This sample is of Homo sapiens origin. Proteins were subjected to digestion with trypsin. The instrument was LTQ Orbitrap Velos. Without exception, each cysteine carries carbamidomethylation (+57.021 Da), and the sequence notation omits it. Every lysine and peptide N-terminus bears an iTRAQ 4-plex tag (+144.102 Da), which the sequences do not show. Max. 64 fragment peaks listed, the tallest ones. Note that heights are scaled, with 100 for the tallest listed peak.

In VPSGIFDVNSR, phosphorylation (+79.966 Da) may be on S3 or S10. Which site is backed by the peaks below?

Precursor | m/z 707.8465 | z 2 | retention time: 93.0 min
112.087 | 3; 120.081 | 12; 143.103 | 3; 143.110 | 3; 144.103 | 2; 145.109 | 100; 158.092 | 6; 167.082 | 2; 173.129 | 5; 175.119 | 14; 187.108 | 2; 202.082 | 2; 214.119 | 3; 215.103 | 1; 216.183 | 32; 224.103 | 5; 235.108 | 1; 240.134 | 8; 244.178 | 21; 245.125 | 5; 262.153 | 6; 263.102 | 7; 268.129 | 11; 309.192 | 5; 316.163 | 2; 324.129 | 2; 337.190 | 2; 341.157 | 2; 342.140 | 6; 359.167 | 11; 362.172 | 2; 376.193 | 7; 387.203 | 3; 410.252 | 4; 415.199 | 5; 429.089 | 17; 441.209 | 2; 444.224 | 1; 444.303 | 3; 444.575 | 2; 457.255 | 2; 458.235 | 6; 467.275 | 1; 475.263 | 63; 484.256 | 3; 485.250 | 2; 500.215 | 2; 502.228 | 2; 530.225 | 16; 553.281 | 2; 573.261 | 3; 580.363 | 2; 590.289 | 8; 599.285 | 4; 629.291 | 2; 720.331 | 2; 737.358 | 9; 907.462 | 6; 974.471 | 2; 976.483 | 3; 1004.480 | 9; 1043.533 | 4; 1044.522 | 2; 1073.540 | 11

With the modification on S3 there is a fit to y(4) at 475.263, y(5) at 590.289 and y(6) at 737.358; with it on S10 there is not. It is on S3, making the peptide VPS(ph)GIFDVNSR.

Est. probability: 0.99
Fragment ions:
  112.087 imm R-NH3
  120.081 imm F
  145.109 cleaved tag
  158.092 y(1)-NH3
  175.119 y(1)
  187.108 internal-DV-CO
  202.082 internal-NS
  214.119 internal-VN
  215.103 internal-DV
  216.183 a(1)
  235.108 internal-FD-CO
  244.178 b(1)
  245.125 y(2)-NH3
  262.153 y(2)
  263.102 internal-FD
  359.167 y(3)-NH3
  362.172 internal-FDV
  376.193 y(3)
  410.252 b(3)-H3PO4
  457.255 y(4)-H2O
  458.235 y(4)-NH3
  467.275 b(4)-H3PO4
  475.263 y(4)
  573.261 y(5)-NH3
  580.363 b(5)-H3PO4
  590.289 y(5)
  720.331 y(6)-NH3
  737.358 y(6)
  907.462 y(8)
  976.483 y(9)-H3PO4
  1073.540 y(10)-H3PO4